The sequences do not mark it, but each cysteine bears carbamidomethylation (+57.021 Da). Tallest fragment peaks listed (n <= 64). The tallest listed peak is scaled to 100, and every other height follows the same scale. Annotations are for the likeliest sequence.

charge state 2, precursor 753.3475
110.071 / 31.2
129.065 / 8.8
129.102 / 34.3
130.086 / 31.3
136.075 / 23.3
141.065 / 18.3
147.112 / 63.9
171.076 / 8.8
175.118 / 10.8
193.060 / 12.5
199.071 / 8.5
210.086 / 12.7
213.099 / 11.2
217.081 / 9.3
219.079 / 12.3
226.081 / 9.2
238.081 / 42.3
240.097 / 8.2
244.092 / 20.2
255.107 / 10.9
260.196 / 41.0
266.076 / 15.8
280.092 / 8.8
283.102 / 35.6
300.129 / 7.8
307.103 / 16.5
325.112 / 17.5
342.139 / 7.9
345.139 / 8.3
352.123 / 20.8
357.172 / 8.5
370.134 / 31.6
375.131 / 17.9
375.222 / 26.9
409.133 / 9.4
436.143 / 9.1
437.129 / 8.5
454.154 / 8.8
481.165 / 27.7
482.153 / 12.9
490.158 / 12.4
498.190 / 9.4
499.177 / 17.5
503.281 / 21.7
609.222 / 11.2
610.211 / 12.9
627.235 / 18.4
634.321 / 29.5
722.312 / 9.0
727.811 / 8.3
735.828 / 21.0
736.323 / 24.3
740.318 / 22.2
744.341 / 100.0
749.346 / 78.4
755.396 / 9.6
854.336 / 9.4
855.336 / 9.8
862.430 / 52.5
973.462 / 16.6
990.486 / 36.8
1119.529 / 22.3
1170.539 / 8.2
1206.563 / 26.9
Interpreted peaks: -
Proposed peptides: not identified
Precursor neutral mass: 1504.680 Da

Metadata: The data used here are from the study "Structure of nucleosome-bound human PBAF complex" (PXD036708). The material is from Homo sapiens. Sample details: strain: Expi293F; material: purified recombinant PBAF complex bound to acetylated nucleosome; treatment: DSS cross-linking with ADP-BeF3. Protease: trypsin. Setup: Q Exactive, HCD.